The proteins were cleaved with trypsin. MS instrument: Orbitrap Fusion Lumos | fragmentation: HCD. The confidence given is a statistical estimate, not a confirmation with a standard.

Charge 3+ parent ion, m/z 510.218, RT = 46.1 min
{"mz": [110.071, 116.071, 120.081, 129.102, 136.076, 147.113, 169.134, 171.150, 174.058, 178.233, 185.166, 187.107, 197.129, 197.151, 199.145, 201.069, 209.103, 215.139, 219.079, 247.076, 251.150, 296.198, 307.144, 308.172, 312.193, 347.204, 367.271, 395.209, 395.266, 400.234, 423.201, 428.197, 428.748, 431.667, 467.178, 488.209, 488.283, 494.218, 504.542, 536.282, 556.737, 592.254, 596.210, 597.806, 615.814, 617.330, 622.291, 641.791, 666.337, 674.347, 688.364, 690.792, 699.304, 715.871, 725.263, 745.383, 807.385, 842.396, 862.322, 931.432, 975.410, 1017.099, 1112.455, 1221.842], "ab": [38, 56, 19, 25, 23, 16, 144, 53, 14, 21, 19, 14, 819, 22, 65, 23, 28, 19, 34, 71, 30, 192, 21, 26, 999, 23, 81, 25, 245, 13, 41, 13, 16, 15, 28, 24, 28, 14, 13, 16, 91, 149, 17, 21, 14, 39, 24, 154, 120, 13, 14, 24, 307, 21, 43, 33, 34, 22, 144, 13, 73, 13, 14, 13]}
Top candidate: MDVAHIHEEC[+57.0215]C[+57.0215]K (secure)
Monoisotopic mass: 1527.6269 Da | Intensity explained: 29% | Precursor neutral mass: 1527.632 Da | Cleavage: one end was not made by the enzyme | Stretches of unproven order: none
Explained peaks: 147.113 = y1 +K | 307.144 = y2 +C[+57.0215] | 467.178 = y3 +C[+57.0215] | 596.210 = y4 +E | 725.263 = y5 +E | 862.322 = y6 +H | 431.667 = y6²⁺ | 975.410 = y7 +I | 488.209 = y7²⁺ | 1112.455 = y8 +H | 556.737 = y8²⁺ | 592.254 = y9²⁺ +A | 641.791 = y10²⁺ +V | 428.197 = y10³⁺ | 699.304 = y11²⁺ +D | 247.076 = b2 +MD | 129.102 = y1-H2O | 690.792 = y11-NH3²⁺ | 219.079 = a2 | 504.542 = parent-NH3³⁺ | 308.172 = int VAH | 423.201 = int DVAH | 110.071 = imm. H